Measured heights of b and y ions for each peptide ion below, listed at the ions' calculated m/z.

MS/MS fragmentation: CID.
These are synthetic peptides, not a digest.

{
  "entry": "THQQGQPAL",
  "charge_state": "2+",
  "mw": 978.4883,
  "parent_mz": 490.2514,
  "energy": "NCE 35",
  "m_z": [203.139, 239.114, 248.119, 276.630, 300.192, 340.659, 367.172, 389.186, 424.704, 428.250, 485.272, 495.231, 552.253, 613.330, 680.311, 741.389, 777.364, 848.401],
  "height": [2, 2, 1, 1, 81, 1, 2, 6, 72, 2, 1, 1, 3, 1, 100, 2, 1, 4],
  "ann": ["y2", "b2", "b4²⁺", "b5²⁺", "y3", "b6²⁺", "b3", "b7²⁺", "b8²⁺", "y4", "y5", "b4", "b5", "y6", "b6", "y7", "b7", "b8"]
}

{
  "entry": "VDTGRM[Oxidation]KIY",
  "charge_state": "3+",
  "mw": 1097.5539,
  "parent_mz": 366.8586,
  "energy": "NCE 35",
  "m_z": [182.081, 212.134, 215.103, 265.140, 285.651, 295.165, 316.150, 338.658, 402.705, 442.737, 459.247, 529.273, 570.296, 676.308, 726.397, 783.418, 804.403],
  "height": [3, 1, 20, 1, 1, 2, 1, 1, 1, 100, 4, 1, 1, 1, 1, 1, 1],
  "ann": ["y1", "y3²⁺", "b2", "b5²⁺", "y4²⁺", "y2", "b3", "b6²⁺", "b7²⁺", "y7²⁺", "b8²⁺", "b5", "y4", "b6", "y5", "y6", "b7"]
}

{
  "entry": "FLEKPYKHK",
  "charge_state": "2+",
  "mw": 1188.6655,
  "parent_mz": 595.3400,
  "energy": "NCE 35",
  "m_z": [261.160, 284.172, 288.169, 308.179, 390.202, 400.742, 412.267, 453.758, 465.264, 518.297, 521.806, 522.287, 575.330, 615.350, 672.383, 778.413, 800.478, 906.508, 929.520, 1042.604, 1043.567],
  "height": [38, 22, 2, 3, 37, 8, 6, 1, 22, 16, 18, 43, 11, 6, 98, 11, 40, 100, 38, 10, 23],
  "ann": ["b2", "y2", "y4²⁺", "b5²⁺", "b3", "y6²⁺", "y3", "b7²⁺", "y7²⁺", "b4", "y8²⁺", "b8²⁺", "y4", "b5", "y5", "b6", "y6", "b7", "y7", "y8", "b8"]
}

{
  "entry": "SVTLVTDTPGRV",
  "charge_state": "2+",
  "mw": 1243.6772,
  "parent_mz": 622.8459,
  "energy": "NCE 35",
  "m_z": [187.108, 274.187, 288.155, 331.209, 373.196, 401.239, 422.730, 428.262, 479.272, 500.308, 529.309, 529.796, 564.306, 579.330, 601.356, 644.336, 716.383, 745.384, 817.430, 844.452, 914.483, 957.536, 971.504, 1058.584, 1127.605],
  "height": [2, 2, 6, 2, 2, 13, 1, 66, 1, 30, 44, 44, 31, 1, 13, 32, 13, 100, 38, 36, 1, 8, 2, 8, 1],
  "ann": ["b2", "y2", "b3", "y3", "y7²⁺", "b4", "y8²⁺", "y4", "y9²⁺", "b5", "y5", "y10²⁺", "b11²⁺", "y11²⁺", "b6", "y6", "b7", "y7", "b8", "y8", "b9", "y9", "b10", "y10", "b11"]
}

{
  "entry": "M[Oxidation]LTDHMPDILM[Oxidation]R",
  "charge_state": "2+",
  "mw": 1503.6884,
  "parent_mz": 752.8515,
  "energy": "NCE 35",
  "m_z": [261.127, 322.154, 362.174, 373.154, 421.680, 435.238, 446.225, 477.201, 479.194, 514.754, 535.736, 548.323, 572.268, 592.278, 614.260, 622.792, 663.349, 665.796, 679.334, 745.301, 760.402, 842.354, 891.443, 957.380, 1028.502, 1070.464, 1143.529, 1183.549, 1244.576, 1330.584, 1357.660],
  "height": [12, 9, 8, 3, 4, 12, 4, 16, 4, 17, 6, 86, 12, 8, 44, 46, 20, 12, 26, 100, 88, 4, 56, 79, 34, 13, 17, 7, 6, 6, 5],
  "ann": ["b2", "y2", "b3", "b6²⁺", "b7²⁺", "y3", "y7²⁺", "b4", "b8²⁺", "y8²⁺", "b9²⁺", "y4", "y9²⁺", "b10²⁺", "b5", "y10²⁺", "y5", "b11²⁺", "y11²⁺", "b6", "y6", "b7", "y7", "b8", "y8", "b9", "y9", "b10", "y10", "b11", "y11"]
}

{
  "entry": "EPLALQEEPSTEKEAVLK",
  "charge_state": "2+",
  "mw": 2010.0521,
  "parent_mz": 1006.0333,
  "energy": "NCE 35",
  "m_z": [340.187, 359.265, 411.224, 430.302, 551.311, 559.345, 652.366, 680.354, 687.440, 726.864, 744.383, 781.409, 800.925, 816.483, 826.904, 836.444, 876.439, 892.986, 910.452, 917.530, 932.981, 941.512, 1101.615, 1230.658, 1324.627, 1359.700, 1452.722, 1487.759, 1581.764, 1600.843, 1671.880, 1751.870, 1864.954, 1882.017],
  "height": [1, 1, 3, 4, 5, 6, 3, 3, 7, 5, 5, 12, 10, 7, 3, 14, 8, 14, 20, 12, 30, 100, 50, 22, 3, 22, 1, 10, 3, 5, 7, 5, 6, 1],
  "ann": ["b3", "y3", "b4", "y4", "y10²⁺", "y5", "b6", "y12²⁺", "y6", "b13²⁺", "y13²⁺", "b7", "y14²⁺", "y7", "b15²⁺", "y15²⁺", "b16²⁺", "y16²⁺", "b8", "y8", "b17²⁺", "y17²⁺", "y10", "y11", "b12", "y12", "b13", "y13", "b14", "y14", "y15", "b16", "b17", "y17"]
}

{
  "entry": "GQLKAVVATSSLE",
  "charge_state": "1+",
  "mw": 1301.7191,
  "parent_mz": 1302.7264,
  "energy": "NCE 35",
  "m_z": [427.266, 498.303, 536.256, 597.372, 607.293, 696.440, 706.362, 767.477, 805.430, 868.525, 876.467, 955.557, 1004.562, 1042.589, 1117.646, 1155.673, 1245.705],
  "height": [1, 5, 1, 16, 1, 26, 2, 22, 1, 23, 18, 30, 6, 31, 6, 100, 1],
  "ann": ["b4", "b5", "y5", "b6", "y6", "b7", "y7", "b8", "y8", "b9", "y9", "b10", "y10", "b11", "y11", "b12", "y12"]
}